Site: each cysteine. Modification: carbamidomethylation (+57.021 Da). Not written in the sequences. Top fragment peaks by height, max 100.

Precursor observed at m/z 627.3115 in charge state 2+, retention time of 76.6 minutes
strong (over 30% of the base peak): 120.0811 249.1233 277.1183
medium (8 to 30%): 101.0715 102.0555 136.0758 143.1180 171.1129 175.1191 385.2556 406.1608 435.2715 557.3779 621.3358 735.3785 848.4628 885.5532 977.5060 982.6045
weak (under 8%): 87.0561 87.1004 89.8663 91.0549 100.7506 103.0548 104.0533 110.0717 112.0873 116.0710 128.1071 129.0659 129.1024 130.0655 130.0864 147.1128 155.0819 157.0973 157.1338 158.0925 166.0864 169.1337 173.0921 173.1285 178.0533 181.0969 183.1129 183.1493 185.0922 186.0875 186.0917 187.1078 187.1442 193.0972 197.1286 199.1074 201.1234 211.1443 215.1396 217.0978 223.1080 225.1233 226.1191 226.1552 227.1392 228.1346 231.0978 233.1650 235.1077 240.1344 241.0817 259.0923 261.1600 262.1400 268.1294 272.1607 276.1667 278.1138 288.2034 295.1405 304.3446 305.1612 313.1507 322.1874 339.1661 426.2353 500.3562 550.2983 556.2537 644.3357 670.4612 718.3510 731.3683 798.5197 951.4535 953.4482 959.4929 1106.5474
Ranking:
1. FEEINADLFR - 0.99
Modified residues: none | Formula: C57H84N14O18 | Share of listed intensity explained: 59% | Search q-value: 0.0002 | Order not fixed by the main ion series: none
Explained peaks: y(1)+ at 175.1191; y(2)+ at 322.1874; y(3)+ at 435.2715; y(4)+ at 550.2983; y(5)+ at 621.3358; y(6)+ at 735.3785; y(7)+ at 848.4628; y(8)+ at 977.5060; y(9)+ at 1106.5474; b(2)+ at 277.1183; b(3)+ at 406.1608; y(1)-NH3+ at 158.0925; y(2)-NH3+ at 305.1612; y(6)-NH3+ at 718.3510; y(8)-H2O+ at 959.4929; a(2)+ at 249.1233; int(NA) at 186.0875; int(IN) at 228.1346; int(EE-CO) at 231.0978; int(LF-CO) at 233.1650; int(EE-H2O) at 241.0817; int(EE) at 259.0923; int(LF) at 261.1600; imm N at 87.0561; imm E at 102.0555; imm R-NH3 at 112.0873; imm F at 120.0811

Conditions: Digest: trypsin. MS instrument: Q Exactive.